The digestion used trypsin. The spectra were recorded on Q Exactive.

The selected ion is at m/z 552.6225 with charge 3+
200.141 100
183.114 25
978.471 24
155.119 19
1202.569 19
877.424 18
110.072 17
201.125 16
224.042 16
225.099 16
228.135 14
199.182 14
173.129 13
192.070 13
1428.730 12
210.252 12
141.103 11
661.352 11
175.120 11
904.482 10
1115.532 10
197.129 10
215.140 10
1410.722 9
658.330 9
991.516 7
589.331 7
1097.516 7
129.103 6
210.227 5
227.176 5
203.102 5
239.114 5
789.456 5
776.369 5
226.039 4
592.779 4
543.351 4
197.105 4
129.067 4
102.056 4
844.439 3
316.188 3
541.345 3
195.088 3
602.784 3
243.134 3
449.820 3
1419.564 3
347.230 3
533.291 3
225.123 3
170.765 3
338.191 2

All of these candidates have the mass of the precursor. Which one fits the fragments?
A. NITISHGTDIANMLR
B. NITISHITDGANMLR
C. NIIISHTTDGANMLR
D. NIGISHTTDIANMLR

C, NIIISHTTDGANMLR.

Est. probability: 99%
Explained peaks: {"H immonium": 110.07, "int(GA)": 129.07, "int(IS-CO)": 173.13, "y1": 175.12, "int(IS-H2O)": 183.11, "int(SH-CO)": 197.11, "int(II-CO)": 199.18, "a2": 200.14, "int(IS)": 201.13, "int(TT)": 203.10, "int(SH)": 225.10, "int(II)": 227.18, "b2": 228.14, "int(HT)": 239.11, "y4": 533.29, "b5": 541.35, "y11-H2O++": 592.78, "y12++": 658.33, "y6": 661.35, "y7": 776.37, "y8": 877.42, "y9": 978.47, "y10-H2O": 1097.52, "y10": 1115.53, "y11": 1202.57, "y13-H2O": 1410.72, "y13": 1428.73}